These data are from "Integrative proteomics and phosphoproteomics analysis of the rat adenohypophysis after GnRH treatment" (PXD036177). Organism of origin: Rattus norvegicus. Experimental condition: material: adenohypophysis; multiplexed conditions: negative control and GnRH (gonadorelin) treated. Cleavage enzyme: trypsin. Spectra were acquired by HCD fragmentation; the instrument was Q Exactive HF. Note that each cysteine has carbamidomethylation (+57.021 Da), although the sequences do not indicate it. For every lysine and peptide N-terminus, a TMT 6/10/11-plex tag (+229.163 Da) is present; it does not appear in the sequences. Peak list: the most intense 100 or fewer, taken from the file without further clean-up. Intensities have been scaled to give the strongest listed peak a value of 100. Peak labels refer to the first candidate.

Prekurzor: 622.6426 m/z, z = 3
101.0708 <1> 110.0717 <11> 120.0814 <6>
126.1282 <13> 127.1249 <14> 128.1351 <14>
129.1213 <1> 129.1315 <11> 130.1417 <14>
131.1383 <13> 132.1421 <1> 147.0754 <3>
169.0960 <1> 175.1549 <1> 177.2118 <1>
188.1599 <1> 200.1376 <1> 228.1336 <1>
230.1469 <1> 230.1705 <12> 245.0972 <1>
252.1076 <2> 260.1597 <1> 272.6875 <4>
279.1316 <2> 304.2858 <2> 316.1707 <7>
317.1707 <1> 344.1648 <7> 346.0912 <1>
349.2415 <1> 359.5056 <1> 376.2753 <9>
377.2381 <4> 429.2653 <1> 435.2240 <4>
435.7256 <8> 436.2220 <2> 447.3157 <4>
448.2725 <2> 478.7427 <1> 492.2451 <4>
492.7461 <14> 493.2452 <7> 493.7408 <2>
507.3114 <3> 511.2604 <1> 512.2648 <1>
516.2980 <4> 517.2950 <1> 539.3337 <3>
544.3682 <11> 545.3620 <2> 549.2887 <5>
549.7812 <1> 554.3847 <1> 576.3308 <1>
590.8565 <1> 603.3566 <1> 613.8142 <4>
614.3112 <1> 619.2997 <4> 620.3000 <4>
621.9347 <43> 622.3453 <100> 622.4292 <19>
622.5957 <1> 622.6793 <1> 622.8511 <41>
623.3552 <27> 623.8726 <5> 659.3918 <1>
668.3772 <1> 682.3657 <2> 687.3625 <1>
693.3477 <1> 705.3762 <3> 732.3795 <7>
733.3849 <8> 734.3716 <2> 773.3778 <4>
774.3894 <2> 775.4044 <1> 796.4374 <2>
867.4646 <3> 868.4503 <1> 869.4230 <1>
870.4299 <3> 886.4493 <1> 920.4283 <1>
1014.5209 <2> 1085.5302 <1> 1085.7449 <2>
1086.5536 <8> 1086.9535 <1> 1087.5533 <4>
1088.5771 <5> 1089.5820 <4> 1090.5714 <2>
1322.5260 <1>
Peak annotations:
- 128.1351: reporter ion
- 130.1417: reporter ion
- 127.1249: reporter ion
- 131.1383: reporter ion
- 126.1282: reporter ion
- 230.1705: whole tag
- 544.3682: y3
- 129.1315: reporter ion
- 376.2753: y1
- 120.0814: imm F
- 516.2980: b3
- 773.3778: b5
- 272.6875: y3++
- 447.3157: y2
- 659.3918: y4
- 1322.5260: b10
- 429.2653: b2
- 101.0708: imm Q
- 132.1421: reporter ion isotope
First choice: AQSPCFGDDDPAK (99%)
Elemental formula: C74[13C]8H126N18[15N]2O27S
Precursor error: +1.5 ppm
Intensity explained: 24%
Backbone bonds with an ion: 7 of 12
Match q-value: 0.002
Source protein: Secernin-1 (Scrn1, Q6AY84)
Position in protein: 320-332
Organism: Rattus norvegicus
Neutral mass: 1864.906 Da
Order not fixed by the main ion series: A1-Q2, P4-C5, F6-D9